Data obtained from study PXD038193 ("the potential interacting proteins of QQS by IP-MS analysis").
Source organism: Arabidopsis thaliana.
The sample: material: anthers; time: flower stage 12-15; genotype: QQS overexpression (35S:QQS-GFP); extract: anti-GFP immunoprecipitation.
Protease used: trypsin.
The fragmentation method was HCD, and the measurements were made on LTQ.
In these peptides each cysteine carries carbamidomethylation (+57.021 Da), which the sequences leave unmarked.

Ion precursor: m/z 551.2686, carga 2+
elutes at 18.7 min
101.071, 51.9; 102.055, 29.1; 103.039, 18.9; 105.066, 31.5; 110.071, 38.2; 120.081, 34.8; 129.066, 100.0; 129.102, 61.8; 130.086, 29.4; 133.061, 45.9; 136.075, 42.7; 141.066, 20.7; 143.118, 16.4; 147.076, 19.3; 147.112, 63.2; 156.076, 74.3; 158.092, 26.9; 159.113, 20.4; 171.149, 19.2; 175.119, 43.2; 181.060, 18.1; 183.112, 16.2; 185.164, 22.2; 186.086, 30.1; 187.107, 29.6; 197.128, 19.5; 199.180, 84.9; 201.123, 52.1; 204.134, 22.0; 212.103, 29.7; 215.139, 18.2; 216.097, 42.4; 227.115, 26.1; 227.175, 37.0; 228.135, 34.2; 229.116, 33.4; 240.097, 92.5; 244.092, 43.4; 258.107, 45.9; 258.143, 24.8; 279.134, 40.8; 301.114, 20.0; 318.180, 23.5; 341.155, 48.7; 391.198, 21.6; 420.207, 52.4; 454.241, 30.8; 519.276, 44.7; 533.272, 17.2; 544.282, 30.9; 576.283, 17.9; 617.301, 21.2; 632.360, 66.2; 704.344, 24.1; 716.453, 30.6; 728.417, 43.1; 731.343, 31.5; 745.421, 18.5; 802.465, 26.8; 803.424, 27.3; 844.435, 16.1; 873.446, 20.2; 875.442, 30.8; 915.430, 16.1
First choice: EQINYINAH, confident, 99%
Modified residues: none
Calculated monoisotopic mass: 1100.5251 Da
Precursor error: -2.2 ppm
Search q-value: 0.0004
Observed mass: 1100.523 Da
Peptide ends: one end was not made by the enzyme
Order taken from the database: E1-Q2
Explained peaks: b2-H2O at 240.097 | y1 at 156.076 | Q immonium at 101.071 | y3 at 341.155 | b2 at 258.107 | Y immonium at 136.075 | H immonium at 110.071 | y6 at 731.343 | y4 at 454.241 | a1 at 102.055 | y2 at 227.115 | int INY at 391.198 | y5 at 617.301 | y7 at 844.435